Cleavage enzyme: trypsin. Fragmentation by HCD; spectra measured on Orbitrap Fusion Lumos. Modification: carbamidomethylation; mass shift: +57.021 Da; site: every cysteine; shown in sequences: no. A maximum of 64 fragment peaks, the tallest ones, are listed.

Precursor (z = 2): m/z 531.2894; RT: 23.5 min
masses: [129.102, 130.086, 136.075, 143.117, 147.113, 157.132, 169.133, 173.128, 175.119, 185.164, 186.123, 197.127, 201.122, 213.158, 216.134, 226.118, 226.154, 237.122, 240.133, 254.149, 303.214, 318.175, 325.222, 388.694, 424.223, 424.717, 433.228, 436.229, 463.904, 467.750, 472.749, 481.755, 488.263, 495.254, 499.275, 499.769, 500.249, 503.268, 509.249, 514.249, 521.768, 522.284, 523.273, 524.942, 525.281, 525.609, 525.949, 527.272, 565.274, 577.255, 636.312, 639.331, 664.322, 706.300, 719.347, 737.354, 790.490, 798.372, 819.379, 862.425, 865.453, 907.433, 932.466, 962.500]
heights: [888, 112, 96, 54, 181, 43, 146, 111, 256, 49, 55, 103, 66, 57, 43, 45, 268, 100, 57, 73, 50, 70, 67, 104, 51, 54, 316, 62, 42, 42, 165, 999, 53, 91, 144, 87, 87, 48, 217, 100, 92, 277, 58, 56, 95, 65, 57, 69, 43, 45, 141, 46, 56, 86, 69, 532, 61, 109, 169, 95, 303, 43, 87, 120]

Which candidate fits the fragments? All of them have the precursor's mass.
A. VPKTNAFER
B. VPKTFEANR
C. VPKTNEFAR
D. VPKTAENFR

D (VPKTAENFR). Totals of matched b and y ions: 9 for A, 9 for B, 9 for C and 11 for D.

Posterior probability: 0.99
Peak assignments: [(175.12, "y1"), (436.23, "y3"), (565.27, "y4"), (636.31, "y5"), (737.35, "y6"), (865.45, "y7"), (433.23, "y7^2+"), (962.50, "y8"), (481.76, "y8^2+"), (197.13, "b2"), (325.22, "b3"), (719.35, "y6-18"), (424.22, "y7-18^2+"), (424.72, "y7-17^2+"), (472.75, "y8-18^2+"), (169.13, "a2"), (522.28, "prec-18^2+"), (226.15, "int. PK")]
Looks chimeric with: KLLEGEESR/2 at m/z 530.78, with y5 577.26, y6 706.30, y7 819.38, y8 932.47